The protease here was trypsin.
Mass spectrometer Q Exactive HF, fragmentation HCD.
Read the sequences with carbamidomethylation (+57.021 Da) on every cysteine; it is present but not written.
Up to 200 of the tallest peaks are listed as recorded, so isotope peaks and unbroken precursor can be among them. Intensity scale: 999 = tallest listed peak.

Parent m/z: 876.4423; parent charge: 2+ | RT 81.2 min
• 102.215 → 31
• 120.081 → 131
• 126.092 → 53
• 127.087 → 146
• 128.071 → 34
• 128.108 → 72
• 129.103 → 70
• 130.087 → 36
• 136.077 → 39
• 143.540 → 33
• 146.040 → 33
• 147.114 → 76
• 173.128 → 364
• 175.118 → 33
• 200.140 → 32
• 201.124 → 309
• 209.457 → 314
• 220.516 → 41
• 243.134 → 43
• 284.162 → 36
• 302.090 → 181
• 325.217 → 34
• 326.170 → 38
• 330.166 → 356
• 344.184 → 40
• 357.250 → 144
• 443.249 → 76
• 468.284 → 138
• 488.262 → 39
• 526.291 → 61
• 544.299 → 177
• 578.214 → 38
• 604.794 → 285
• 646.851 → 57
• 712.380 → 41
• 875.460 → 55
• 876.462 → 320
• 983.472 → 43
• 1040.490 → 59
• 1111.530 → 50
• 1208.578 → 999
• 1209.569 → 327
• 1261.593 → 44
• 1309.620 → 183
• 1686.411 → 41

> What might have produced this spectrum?
SIELTPAGNYFANQAR [secure, 99%]

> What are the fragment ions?
imm F: 120.081
imm Y: 136.077
a2: 173.128
y1: 175.118
b2: 201.124
internal IE: 243.134
internal ELT-18: 326.170
b3: 330.166
internal ELT: 344.184
b4: 443.249
y4: 488.262
b5-18: 526.291
b5: 544.299
y11^2: 604.794
b7: 712.380
y8: 983.472
y9: 1040.490
y10: 1111.530
y11: 1208.578
y12: 1309.620

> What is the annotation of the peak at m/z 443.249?
That's b4 at m/z 443.249, in other words the first 4 residues (SIEL), charge 1+.

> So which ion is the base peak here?
The signal at m/z 1208.578 is annotated y11: the last 11 residues (PAGNYFANQAR), charge 1+.

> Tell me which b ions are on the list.
b2, b3, b4, b5 and b7.